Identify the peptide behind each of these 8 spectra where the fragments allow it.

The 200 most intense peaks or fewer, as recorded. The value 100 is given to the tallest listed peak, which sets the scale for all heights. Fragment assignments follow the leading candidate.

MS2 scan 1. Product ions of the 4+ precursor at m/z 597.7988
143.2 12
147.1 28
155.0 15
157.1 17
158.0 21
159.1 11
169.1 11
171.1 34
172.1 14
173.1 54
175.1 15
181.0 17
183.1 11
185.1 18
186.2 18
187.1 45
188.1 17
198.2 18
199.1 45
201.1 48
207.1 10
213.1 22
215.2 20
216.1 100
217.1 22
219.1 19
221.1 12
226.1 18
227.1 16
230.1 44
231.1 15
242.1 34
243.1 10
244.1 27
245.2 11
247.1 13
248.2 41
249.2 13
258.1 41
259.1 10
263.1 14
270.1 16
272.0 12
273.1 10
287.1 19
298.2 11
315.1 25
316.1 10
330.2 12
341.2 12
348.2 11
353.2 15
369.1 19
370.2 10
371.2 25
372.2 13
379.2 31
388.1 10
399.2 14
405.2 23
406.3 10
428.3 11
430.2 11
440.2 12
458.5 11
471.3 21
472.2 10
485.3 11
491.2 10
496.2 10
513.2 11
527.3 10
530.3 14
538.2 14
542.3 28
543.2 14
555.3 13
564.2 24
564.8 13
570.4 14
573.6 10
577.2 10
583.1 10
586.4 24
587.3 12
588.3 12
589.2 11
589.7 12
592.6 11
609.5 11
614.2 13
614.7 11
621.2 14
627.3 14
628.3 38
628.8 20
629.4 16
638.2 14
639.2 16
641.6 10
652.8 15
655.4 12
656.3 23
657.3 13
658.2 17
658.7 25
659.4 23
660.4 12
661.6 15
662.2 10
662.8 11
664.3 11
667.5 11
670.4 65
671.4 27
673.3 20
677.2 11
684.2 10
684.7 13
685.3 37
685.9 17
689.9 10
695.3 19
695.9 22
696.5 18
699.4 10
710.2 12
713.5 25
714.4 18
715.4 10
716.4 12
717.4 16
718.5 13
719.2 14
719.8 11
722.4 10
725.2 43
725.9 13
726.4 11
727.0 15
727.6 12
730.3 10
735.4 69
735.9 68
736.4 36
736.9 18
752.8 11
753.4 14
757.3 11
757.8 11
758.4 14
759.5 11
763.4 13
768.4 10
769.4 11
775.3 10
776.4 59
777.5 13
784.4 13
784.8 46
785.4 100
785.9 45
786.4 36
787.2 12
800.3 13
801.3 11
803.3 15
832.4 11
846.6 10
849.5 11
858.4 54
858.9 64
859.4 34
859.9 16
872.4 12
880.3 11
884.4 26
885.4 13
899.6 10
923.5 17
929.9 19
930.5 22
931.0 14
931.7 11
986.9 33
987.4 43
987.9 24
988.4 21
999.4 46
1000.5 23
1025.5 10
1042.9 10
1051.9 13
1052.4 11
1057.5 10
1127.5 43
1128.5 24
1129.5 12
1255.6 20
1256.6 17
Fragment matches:
  147.1 y1 +K
  248.2 y2 +T
  379.2 y3 +M
  542.3 y4 +Y
  670.4 y6 +GA
  785.4 y7 +D
  884.4 y8 +V
  999.4 y9 +D
  1127.5 y10 +K
  1255.6 y11 +K
  628.3 y11++
  685.3 y12++ +I
  735.4 y13++ +T
  784.8 y14++ +V
  858.9 y15++ +F
  987.4 y17++ +NE(+14.02)
  725.2 y19+++ +AE
  216.1 b2 +TN
  287.1 b3 +A
  673.3 b6 +ENE(+14.02)
  752.8 b13++
  199.1 b2-NH3
  656.3 b6-NH3
  671.4 y6 isotope
  885.4 y8 isotope
  1000.5 y9 isotope
  1128.5 y10 isotope
  1256.6 y11 isotope
Peptide candidates:
1. TNAENE(+14.02)FVTIKKDVDGAYMTK, 70%
2. TNAE(+14.02)NEFVTIKKDVDGAYMTK, 20%
These differ only in where the modification sits.

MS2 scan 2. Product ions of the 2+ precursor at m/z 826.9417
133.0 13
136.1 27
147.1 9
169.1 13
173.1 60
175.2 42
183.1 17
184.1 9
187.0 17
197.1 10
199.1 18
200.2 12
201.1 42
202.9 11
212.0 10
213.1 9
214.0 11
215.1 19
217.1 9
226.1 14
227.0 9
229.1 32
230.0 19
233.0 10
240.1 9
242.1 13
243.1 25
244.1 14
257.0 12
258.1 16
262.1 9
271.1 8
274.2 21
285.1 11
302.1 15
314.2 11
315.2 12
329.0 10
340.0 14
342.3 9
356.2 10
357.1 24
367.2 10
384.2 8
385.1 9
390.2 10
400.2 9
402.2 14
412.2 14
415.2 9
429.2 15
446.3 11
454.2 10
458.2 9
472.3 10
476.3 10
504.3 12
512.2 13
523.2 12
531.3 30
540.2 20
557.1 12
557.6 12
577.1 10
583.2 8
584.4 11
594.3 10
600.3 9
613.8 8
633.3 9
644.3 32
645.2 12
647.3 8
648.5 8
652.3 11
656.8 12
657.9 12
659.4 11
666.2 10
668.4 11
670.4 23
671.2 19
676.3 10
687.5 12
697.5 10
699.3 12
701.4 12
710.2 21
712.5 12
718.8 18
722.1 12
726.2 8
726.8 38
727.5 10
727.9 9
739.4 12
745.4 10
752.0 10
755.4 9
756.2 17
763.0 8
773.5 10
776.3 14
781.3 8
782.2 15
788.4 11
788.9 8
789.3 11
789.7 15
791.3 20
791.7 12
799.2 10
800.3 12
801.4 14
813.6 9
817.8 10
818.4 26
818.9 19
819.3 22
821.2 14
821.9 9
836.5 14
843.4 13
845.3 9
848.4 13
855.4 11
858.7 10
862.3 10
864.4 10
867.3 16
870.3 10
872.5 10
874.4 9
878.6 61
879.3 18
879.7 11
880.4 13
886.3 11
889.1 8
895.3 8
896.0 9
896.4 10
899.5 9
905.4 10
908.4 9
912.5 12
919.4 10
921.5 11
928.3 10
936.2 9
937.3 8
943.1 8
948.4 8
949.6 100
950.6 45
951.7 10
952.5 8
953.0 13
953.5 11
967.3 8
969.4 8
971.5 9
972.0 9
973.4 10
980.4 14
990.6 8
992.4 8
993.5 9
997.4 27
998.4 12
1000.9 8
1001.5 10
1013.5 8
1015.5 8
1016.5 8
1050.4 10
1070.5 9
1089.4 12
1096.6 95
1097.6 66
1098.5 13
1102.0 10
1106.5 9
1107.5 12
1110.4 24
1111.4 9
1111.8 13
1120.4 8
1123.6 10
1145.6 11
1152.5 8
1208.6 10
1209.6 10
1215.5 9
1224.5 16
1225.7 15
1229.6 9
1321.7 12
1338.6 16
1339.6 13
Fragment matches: none
Peptide candidates: no confident match

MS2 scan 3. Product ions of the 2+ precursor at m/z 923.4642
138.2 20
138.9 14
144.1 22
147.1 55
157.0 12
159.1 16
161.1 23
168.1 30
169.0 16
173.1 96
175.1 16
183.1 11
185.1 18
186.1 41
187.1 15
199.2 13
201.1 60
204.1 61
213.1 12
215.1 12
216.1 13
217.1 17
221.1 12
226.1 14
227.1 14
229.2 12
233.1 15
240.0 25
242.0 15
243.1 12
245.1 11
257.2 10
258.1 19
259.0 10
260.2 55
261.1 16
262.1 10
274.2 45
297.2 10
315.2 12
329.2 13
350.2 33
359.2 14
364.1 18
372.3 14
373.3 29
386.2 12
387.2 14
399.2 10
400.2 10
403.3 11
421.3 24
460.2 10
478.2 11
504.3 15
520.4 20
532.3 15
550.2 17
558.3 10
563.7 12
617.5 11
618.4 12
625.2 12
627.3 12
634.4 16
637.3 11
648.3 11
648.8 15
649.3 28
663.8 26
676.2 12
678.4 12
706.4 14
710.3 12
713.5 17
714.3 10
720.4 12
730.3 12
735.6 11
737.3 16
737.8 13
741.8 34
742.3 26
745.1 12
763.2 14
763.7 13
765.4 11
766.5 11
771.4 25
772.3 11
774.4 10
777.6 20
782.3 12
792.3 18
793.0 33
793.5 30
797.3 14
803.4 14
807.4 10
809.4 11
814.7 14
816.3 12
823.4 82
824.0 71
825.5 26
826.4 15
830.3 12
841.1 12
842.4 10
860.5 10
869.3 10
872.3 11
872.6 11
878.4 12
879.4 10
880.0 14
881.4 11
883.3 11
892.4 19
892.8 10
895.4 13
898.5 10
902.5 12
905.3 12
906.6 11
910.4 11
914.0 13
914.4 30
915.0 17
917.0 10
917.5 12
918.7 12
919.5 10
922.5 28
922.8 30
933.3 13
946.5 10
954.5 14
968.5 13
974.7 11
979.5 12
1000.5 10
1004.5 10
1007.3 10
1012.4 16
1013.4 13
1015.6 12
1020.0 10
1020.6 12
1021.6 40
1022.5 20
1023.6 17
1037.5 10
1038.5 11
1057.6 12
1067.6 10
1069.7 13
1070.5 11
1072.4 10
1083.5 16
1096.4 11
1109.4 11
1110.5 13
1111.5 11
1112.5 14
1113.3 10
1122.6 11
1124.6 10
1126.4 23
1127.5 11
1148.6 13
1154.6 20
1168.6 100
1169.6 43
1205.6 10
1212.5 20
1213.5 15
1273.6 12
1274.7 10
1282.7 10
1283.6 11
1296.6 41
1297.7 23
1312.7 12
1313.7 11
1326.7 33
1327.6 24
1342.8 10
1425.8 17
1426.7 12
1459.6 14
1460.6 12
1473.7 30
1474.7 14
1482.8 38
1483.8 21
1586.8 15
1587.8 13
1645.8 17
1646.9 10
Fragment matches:
  147.1 y1 +K
  260.2 y2 +L
  373.3 y3 +I
  520.4 y4 +F
  634.4 y5 +N
  1021.6 y8 +EDE(+14.02)
  1168.6 y9 +F
  1296.6 y10 +K
  1425.8 y11 +E
  1482.8 y12 +G
  741.8 y12++
  1645.8 y13 +Y
  823.4 y13++
  201.1 b2 +SI
  364.1 b3 +Y
  421.3 b4 +G
  550.2 b5 +E
  678.4 b6 +K
  825.5 b7 +F
  954.5 b8 +E
  1212.5 b10 +DE(+14.02)
  1326.7 b11 +N
  1473.7 b12 +F
  1586.8 b13 +I
  1004.5 y8-NH3
  183.1 b2-H2O
  403.3 b4-H2O
  532.3 b5-H2O
  807.4 b7-H2O
  173.1 a2
  914.4 parent-H2O++
  826.4 b7 isotope
  1022.5 y8 isotope
  1169.6 y9 isotope
  1213.5 b10 isotope
  1297.7 y10 isotope
  1327.6 b11 isotope
  1426.7 y11 isotope
  1474.7 b12 isotope
  1483.8 y12 isotope
  1587.8 b13 isotope
  1646.9 y13 isotope
Peptide candidates:
1. SIYGEKFEDE(+14.02)NFILK, 55%
2. SIYGEKFED(+14.02)ENFILK, 25%
3. SIYGEKFE(+14.02)DENFILK, 5%
These differ only in where the modification sits.

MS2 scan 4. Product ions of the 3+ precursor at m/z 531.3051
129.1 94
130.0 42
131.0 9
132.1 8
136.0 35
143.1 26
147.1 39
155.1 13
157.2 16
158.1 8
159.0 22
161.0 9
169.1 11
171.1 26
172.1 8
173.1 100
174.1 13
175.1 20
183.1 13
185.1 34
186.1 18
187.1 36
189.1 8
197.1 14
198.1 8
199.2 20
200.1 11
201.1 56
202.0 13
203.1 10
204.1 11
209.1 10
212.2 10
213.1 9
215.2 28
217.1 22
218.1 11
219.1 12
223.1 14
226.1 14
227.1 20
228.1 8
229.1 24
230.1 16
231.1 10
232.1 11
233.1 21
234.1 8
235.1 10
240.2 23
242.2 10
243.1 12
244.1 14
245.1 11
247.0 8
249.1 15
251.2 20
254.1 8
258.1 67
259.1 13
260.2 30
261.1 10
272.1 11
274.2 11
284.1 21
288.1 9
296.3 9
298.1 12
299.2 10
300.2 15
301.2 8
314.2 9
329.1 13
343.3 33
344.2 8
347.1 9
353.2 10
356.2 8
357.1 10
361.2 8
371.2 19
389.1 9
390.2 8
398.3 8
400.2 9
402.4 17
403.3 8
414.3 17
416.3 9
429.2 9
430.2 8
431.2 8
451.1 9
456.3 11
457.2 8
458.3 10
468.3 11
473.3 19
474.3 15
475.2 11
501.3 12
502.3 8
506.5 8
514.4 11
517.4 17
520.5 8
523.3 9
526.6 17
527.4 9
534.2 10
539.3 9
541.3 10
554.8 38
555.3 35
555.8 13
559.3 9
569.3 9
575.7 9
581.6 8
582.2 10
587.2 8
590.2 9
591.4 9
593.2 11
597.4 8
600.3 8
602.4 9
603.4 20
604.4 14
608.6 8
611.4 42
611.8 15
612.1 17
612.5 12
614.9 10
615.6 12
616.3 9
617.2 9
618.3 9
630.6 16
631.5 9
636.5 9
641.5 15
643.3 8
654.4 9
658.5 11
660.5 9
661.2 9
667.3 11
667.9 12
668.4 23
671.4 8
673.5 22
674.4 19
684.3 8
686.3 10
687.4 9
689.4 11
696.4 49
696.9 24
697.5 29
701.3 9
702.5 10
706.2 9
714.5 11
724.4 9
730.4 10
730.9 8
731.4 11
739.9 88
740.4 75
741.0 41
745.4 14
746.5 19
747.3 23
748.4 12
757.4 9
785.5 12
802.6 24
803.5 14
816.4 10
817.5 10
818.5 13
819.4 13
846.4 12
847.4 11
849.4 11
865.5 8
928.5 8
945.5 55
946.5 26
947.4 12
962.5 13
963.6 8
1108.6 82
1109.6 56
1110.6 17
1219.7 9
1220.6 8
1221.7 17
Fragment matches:
  147.1 y1 +K
  260.2 y2 +L
  416.3 y4 +GV
  673.5 y6 +TR
  945.5 y8 +E(+14.02)E
  473.3 y8++
  1108.6 y9 +Y
  554.8 y9++
  1221.7 y10 +I
  611.4 y10++
  667.9 y11++ +L
  696.4 y12++ +G
  739.9 y13++ +S
  201.1 b2 +IS
  258.1 b3 +G
  371.2 b4 +L
  129.1 y1-H2O
  398.3 y4-H2O
  928.5 y8-NH3
  730.9 y13-H2O++
  183.1 b2-H2O
  240.2 b3-H2O
  353.2 b4-H2O
  173.1 a2
  136.0 imm. Y
  946.5 y8 isotope
  1109.6 y9 isotope
Peptide candidates:
1. ISGLIYE(+14.02)ETRGVLK, 85%
2. ISGLIYEE(+14.02)TRGVLK, 5%
These differ only in where the modification sits.
Error: -2.9 ppm | Explained intensity: 31%

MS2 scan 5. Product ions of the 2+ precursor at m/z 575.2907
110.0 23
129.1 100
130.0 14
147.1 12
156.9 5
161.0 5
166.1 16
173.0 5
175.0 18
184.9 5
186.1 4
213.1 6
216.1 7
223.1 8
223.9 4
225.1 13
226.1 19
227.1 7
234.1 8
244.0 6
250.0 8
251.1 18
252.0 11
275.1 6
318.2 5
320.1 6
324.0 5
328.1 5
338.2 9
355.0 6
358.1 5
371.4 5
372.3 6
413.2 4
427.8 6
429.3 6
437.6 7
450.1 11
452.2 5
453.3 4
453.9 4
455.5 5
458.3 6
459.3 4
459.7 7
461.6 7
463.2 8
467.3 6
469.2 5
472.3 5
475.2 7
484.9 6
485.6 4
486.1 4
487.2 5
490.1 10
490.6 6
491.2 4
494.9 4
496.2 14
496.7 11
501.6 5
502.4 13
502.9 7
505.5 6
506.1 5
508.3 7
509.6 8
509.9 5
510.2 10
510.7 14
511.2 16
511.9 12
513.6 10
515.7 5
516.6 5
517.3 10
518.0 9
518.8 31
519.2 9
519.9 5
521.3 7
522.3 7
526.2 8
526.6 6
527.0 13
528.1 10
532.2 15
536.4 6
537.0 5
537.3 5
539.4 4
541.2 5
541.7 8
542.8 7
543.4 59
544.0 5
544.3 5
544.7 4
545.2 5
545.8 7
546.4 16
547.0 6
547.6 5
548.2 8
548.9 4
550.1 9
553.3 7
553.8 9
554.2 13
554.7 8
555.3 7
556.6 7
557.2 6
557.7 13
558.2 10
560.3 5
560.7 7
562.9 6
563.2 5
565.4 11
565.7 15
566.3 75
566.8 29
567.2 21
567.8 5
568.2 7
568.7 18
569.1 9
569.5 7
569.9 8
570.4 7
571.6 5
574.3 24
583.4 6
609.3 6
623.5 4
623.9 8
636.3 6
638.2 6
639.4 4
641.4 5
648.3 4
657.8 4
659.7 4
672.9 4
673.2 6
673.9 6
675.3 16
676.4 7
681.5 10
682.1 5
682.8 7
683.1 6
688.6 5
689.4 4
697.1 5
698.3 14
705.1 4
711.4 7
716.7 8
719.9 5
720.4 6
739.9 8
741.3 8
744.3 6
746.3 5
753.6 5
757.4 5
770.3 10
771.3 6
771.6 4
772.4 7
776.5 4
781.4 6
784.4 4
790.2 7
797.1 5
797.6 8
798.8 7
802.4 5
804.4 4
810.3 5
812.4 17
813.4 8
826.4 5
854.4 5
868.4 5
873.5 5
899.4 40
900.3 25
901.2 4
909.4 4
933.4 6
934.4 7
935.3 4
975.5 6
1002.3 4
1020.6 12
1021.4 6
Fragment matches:
  175.0 y1 +R
  532.2 y5
  812.4 y7 +HE(+14.02)
  899.4 y8 +S
  518.8 y9++ +H
  251.1 b2 +IH
  338.2 b3 +S
  975.5 b9
  320.1 b3-H2O
  223.1 a2
  675.3 y6 or b6
  566.3 parent-H2O++
  110.0 imm. H
  813.4 y7 isotope
  900.3 y8 isotope
Peptide candidates:
1. IHSHE(+14.02)GTAQR, 75%

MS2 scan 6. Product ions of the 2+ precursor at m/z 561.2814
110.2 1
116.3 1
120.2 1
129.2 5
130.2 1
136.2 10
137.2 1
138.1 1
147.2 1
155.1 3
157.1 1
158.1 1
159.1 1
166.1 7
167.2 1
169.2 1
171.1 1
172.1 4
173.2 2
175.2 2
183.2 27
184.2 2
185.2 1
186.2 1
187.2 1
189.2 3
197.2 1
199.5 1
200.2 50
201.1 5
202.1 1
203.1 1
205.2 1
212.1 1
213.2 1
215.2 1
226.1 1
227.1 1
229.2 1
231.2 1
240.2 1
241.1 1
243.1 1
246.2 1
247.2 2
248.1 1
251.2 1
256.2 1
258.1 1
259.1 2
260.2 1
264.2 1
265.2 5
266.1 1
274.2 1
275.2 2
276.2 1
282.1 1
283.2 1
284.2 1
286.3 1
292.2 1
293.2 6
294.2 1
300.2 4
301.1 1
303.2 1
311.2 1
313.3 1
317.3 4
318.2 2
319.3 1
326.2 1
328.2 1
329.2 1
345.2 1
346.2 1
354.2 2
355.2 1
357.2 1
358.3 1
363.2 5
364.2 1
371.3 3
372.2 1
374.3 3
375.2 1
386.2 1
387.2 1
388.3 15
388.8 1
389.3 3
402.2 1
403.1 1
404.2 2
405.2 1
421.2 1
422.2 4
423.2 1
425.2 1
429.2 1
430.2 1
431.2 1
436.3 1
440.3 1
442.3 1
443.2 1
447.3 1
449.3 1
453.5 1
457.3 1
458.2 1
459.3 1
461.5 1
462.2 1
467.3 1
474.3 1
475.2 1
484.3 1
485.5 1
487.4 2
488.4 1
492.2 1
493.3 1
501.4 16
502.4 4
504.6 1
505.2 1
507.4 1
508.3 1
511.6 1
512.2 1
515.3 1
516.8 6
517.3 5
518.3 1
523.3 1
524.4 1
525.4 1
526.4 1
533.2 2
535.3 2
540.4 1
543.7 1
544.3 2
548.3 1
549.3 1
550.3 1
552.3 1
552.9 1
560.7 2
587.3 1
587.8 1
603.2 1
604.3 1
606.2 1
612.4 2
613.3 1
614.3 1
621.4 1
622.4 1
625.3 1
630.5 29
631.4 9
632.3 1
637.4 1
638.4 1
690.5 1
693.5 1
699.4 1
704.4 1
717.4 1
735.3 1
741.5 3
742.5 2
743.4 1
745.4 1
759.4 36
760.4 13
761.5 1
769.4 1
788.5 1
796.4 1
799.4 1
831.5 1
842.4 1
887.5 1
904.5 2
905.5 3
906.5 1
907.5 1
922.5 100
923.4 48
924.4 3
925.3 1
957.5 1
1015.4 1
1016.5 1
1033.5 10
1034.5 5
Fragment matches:
  189.2 y1 +R(+14.02)
  317.3 y2 +Q
  388.3 y3 +A
  501.4 y4 +I
  630.5 y5 +E
  759.4 y6 +E
  922.5 y7 +Y
  200.2 b2 +AQ
  363.2 b3 +Y
  300.2 y2-NH3
  741.5 y6-H2O
  1033.5 y8-NH3
  183.2 b2-NH3
  136.2 imm. Y
  364.2 b3 isotope
  502.4 y4 isotope
  631.4 y5 isotope
  760.4 y6 isotope
  923.4 y7 isotope
  1034.5 y8-NH3 isotope
Peptide candidates:
1. AQYEEIAQR(+14.02), 90%
Error: -2.7 ppm | Explained intensity: 65%

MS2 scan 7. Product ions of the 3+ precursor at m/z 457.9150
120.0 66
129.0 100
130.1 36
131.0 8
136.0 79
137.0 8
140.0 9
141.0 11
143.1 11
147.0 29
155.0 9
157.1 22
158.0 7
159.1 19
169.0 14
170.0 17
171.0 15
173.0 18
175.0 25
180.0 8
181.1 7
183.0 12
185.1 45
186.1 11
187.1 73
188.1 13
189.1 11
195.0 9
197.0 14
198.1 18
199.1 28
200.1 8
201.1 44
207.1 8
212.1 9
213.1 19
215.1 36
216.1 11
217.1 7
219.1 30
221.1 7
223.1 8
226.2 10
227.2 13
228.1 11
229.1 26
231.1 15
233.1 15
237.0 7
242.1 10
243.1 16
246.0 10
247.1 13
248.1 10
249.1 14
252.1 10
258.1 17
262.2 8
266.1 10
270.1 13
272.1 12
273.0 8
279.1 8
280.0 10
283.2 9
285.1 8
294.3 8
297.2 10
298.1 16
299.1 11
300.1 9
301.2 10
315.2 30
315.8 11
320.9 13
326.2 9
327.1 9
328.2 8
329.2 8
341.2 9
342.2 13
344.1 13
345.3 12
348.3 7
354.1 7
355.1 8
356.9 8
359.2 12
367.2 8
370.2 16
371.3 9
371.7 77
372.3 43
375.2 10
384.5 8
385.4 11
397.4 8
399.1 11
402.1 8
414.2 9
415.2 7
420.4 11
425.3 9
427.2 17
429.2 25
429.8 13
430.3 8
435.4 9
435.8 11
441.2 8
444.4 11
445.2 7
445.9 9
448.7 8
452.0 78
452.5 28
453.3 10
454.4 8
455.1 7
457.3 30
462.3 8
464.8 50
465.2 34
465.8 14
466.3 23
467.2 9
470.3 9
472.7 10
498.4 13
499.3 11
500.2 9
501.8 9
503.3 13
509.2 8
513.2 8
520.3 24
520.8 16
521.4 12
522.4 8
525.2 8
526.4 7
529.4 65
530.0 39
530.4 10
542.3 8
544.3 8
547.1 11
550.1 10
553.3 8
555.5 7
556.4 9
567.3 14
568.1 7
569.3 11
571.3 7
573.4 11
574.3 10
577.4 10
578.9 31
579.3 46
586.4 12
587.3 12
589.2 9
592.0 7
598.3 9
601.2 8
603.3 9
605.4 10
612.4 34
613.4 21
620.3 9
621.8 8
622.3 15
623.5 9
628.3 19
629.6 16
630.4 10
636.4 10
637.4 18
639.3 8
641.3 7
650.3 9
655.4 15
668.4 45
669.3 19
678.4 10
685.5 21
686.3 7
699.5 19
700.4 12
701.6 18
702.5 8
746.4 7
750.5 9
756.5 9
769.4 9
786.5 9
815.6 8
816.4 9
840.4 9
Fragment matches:
  175.0 y1 +R
  371.7 y6++
  464.8 y8++ +AD
  529.4 y9++ +E
  579.3 y10++ +V
  315.2 b3 +QSV
  452.0 parent-H2O+++
Peptide candidates:
1. QSVEADINGLR(+14.02)R, 85%
2. QSVEADINGLRR(+14.02), 5%
These differ only in where the modification sits.
Error: -2.5 ppm | Explained intensity: 12%

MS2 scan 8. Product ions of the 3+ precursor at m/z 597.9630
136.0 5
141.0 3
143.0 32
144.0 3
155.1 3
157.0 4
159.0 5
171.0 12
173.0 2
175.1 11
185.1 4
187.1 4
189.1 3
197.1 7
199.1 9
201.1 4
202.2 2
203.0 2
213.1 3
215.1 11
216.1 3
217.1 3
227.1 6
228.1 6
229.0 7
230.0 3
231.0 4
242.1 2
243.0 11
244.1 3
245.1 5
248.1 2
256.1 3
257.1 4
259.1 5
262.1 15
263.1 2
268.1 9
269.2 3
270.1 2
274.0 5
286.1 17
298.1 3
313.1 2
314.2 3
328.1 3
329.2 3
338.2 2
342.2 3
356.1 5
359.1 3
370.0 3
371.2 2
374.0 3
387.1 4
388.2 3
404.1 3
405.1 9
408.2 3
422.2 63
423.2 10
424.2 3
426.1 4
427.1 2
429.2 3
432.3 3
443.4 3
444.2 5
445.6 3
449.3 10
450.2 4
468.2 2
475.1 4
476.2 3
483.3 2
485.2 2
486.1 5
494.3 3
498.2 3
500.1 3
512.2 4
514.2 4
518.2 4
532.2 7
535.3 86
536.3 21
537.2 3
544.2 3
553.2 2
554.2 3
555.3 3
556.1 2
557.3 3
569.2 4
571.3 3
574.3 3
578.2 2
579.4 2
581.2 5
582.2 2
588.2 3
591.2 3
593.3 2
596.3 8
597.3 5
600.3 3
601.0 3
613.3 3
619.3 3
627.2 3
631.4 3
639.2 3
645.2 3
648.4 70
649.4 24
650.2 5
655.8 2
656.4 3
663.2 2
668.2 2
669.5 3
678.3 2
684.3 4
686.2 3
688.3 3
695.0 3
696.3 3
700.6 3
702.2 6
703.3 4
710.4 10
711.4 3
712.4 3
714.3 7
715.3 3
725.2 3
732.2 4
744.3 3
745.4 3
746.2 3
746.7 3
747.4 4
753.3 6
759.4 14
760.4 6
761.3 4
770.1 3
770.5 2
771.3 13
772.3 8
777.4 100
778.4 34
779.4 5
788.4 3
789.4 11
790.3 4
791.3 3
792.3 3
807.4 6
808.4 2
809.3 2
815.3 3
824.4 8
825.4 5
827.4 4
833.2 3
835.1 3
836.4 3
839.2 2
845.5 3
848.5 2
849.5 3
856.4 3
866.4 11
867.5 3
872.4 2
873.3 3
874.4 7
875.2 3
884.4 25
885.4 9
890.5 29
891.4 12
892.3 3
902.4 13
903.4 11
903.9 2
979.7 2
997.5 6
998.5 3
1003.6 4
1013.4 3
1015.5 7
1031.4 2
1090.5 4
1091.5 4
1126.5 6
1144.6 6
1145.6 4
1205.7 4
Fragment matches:
  175.1 y1 +R
  262.1 y2 +S
  422.2 y3 +C(+57.02)
  535.3 y4 +I
  268.1 y4++
  648.4 y5 +I
  777.4 y6 +E
  890.5 y7 +I
  1003.6 y8 +L
  1090.5 y9 +S
  1205.7 y10 +D
  171.0 b2 +GL
  444.2 b5 +GTD
  789.4 b8 +E(+14.02)DS
  902.4 b9 +L
  1015.5 b10 +I
  1144.6 b11 +E
  405.1 y3-NH3
  759.4 y6-H2O
  771.3 b8-H2O
  884.4 b9-H2O
  143.0 a2
  423.2 y3 isotope
  536.3 y4 isotope
  649.4 y5 isotope
  772.3 b8-H2O isotope
  778.4 y6 isotope
  790.3 b8 isotope
  885.4 b9-H2O isotope
  891.4 y7 isotope
  1091.5 y9 isotope
  1145.6 b11 isotope
Peptide candidates:
1. GLGTDE(+14.02)DSLIEIIC(+57.02)SR, 85%
Error: -2.7 ppm | Explained intensity: 51%

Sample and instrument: Organism of origin: Homo sapiens. Pilot clinical proteomics study testing whether proteins measured in residual ThinPrep cervical cytology samples (notably MCM3 and EVPL) can discriminate women with no lesion (NILM), ASC-US and low-grade lesion or worse (≥LSIL). These runs are the label-free DDA shotgun analyses of individual patient ThinPrep samples, measured in monthly batches on two Orbitrap instruments; targeted PRM was used for quantification. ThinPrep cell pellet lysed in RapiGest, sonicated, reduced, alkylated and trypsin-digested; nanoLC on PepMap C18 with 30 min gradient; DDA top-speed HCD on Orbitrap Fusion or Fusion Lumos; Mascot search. For digestion, trypsin was used. Fragments were measured at unit resolution, so match them within 0.5 m/z.